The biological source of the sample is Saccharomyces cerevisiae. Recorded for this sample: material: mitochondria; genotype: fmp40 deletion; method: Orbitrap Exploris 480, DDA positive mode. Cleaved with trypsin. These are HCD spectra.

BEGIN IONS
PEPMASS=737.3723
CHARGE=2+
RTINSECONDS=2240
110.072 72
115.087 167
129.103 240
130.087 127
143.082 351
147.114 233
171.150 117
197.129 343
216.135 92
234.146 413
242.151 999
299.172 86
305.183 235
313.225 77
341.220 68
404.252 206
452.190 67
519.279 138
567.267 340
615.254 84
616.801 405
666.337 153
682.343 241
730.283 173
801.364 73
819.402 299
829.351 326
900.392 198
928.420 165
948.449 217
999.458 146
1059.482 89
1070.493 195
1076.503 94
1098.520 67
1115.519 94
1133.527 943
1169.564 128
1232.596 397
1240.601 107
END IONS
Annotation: 147.11 (y1) | 234.15 (y2) | 305.18 (y3) | 404.25 (y4) | 519.28 (y5) | 682.34 (y6) | 819.40 (y7) | 948.45 (y8) | 1076.50 (y9) | 1133.53 (y10) | 567.27 (y10(2+)) | 1232.60 (y11) | 616.80 (y11(2+)) | 666.34 (y12(2+)) | 143.08 (b2) | 242.15 (b3) | 341.22 (b4) | 1070.49 (b10) | 1169.56 (b11) | 1240.60 (b12) | 129.10 (y1-H2O) | 130.09 (y1-NH3) | 216.14 (y2-H2O) | 1059.48 (y9-NH3) | 1115.52 (y10-H2O) | 115.09 (a2) | 313.23 (a4) | 452.19 (internal GQEH) | 110.07 (imm H)
Proposed peptide: AAVVGQEHYDVASK, firm
PTMs: none; Molecular formula: C64H100N18O22; Monoisotopic mass: 1472.7260 Da; Precursor mass error: +2.8 ppm; Bonds covered: 12 of 13; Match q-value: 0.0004; Protein: ATP synthase subunit beta, mitochondrial (ATP2, P00830); Residues: 393-406; Precursor neutral mass: 1472.730 Da